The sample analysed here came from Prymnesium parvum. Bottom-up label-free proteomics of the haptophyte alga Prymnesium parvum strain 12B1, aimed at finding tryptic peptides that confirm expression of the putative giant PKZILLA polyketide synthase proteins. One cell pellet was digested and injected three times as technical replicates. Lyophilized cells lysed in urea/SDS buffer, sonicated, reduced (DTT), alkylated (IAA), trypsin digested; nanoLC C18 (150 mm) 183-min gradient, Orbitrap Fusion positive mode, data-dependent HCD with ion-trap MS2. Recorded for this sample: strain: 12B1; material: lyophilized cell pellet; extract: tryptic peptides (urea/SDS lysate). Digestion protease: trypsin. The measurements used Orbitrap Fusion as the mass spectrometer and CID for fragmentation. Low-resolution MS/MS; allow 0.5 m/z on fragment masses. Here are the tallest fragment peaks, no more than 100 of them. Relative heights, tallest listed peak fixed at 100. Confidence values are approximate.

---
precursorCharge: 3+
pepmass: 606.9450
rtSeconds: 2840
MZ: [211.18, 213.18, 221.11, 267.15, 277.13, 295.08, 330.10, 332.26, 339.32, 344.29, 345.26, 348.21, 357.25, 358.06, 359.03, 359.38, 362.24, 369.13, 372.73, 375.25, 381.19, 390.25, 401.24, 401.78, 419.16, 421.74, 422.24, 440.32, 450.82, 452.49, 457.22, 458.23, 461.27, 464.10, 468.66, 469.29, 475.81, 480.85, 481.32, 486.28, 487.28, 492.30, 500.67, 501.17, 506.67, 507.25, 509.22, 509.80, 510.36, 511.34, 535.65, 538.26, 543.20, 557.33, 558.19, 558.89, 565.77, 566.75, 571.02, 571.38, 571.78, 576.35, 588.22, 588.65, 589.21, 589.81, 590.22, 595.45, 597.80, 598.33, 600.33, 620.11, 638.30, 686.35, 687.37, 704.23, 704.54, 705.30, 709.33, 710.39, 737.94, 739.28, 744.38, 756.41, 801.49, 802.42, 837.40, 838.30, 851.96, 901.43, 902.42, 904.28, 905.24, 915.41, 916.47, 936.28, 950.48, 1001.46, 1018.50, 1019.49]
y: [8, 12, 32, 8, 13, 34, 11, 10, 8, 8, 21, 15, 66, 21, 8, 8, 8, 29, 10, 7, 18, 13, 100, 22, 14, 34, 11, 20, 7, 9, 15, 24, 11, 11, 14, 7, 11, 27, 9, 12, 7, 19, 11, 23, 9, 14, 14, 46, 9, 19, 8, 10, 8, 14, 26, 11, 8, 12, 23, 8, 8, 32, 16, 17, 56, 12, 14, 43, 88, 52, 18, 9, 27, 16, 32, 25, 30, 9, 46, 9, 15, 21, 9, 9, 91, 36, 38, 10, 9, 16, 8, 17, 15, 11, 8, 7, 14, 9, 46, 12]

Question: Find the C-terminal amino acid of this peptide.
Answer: K, that is, lysine.

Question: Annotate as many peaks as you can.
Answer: [(345.26, "y3"), (492.30, "y4"), (704.54, "y6"), (801.49, "y7"), (401.24, "y7^2"), (458.23, "y8^2"), (538.26, "y9^2"), (566.75, "y10^2"), (687.37, "b6"), (344.29, "b6^2"), (744.38, "b7"), (372.73, "b7^2"), (1018.50, "b9"), (509.80, "b9^2"), (737.94, "b13^2"), (457.22, "b4-NH3"), (571.38, "b5-NH3"), (597.80, "b11-H2O^2"), (802.42, "y7 isotope"), (1019.49, "b9 isotope")]

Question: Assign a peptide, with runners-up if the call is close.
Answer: KEDTNVGC(+57.02)NPPDFPTK [99%]